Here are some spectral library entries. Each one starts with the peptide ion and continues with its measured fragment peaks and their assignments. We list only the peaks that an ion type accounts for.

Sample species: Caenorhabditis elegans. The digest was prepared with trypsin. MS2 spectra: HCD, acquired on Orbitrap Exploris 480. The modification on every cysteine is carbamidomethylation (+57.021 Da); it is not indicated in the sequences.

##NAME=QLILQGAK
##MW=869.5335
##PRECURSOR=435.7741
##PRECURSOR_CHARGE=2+
	706.420 -- 49 b7-H2O
	635.384 -- 118 b6-H2O
	629.396 -- 577 y6
	578.366 -- 30 b5-H2O
	516.311 -- 752 y5
	499.286 -- 52 y5-NH3
	450.303 -- 44 b4-H2O
	426.766 -- 1000 prec-H2O++
	403.228 -- 378 y4
	386.200 -- 196 y4-NH3
	385.217 -- 93 y4-H2O
	370.206 -- 42 internal-LQGA
	355.234 -- 45 b3
	338.206 -- 102 b3-NH3
	337.223 -- 108 b3-H2O
	315.201 -- 37 y6++
	299.171 -- 27 internal-LQG
	275.170 -- 365 y3
	257.124 -- 44 internal-QGA
	242.149 -- 151 b2
	227.175 -- 43 internal-LI
	225.122 -- 56 b2-NH3
	224.138 -- 197 b2-H2O
	218.149 -- 66 y2
	214.154 -- 286 a2
	200.137 -- 28 y2-H2O
	199.179 -- 94 internal-LI-CO
	147.112 -- 233 y1
	130.086 -- 100 y1-NH3
	129.101 -- 160 y1-H2O
	129.065 -- 62 internal-GA
END
Confidence: near certain, 99%

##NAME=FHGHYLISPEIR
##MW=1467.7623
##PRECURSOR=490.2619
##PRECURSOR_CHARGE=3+
	714.409 -- 95 y6
	642.281 -- 63 b5
	601.324 -- 157 y5
	514.294 -- 119 y4
	479.214 -- 77 b4
	417.242 -- 146 y3
	288.204 -- 69 y2
	257.653 -- 65 y4++
	175.118 -- 161 y1
	136.075 -- 325 immonium Y
	120.080 -- 1000 immonium F
END
Confidence: near certain, 99%